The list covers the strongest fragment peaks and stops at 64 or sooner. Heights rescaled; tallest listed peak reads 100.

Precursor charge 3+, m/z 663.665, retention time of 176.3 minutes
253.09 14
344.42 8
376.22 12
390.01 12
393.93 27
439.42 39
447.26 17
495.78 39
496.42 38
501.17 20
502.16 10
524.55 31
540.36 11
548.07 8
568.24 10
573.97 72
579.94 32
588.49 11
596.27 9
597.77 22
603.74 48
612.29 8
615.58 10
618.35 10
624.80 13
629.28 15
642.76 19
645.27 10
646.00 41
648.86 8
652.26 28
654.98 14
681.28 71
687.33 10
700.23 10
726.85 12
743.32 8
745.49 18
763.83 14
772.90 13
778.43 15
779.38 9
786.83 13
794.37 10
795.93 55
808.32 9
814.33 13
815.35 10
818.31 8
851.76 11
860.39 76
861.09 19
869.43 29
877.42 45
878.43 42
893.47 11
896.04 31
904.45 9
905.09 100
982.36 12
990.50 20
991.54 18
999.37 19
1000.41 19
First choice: (+229.16)-FQLC(+57.02)VLGQNAQTM(+15.99)AY
Estimated probability: 0.99
Calculated mass: 1987.9699 Da
Backbone bonds with an ion: 11 of 14
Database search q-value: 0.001
Organism: Homo sapiens
Precursor neutral mass: 1987.973 Da
Order not shown by the fragments: F1-L3, T12-M13
Annotation: 253.09 y2 | 501.17 y4 | 524.55 b7^2 | 588.49 b8^2 | 618.35 b3 | 629.28 y5 | 645.27 b9^2 | 681.28 b10^2 | 700.23 y6 | 778.43 b4 | 779.38 b4 M+1 | 814.33 y7 | 877.42 b5 | 904.45 b14^2 | 990.50 b6 | 999.37 y9

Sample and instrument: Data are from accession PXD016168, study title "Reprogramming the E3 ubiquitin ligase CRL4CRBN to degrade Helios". Sample species: Homo sapiens. Experimental condition: run type: fraction series; strain: Jurkat; material: cells; health: T-cell acute lymphoblastic leukemia cell line; time: 4 hours; tmt channels: vehicle (DMSO) x3, ALV1 1 µM, ALV2 1 µM; fraction: 1. The sample was digested using trypsin. MS2 spectra: CID, acquired on Orbitrap Fusion Lumos. Fragment tolerance: 0.5 m/z.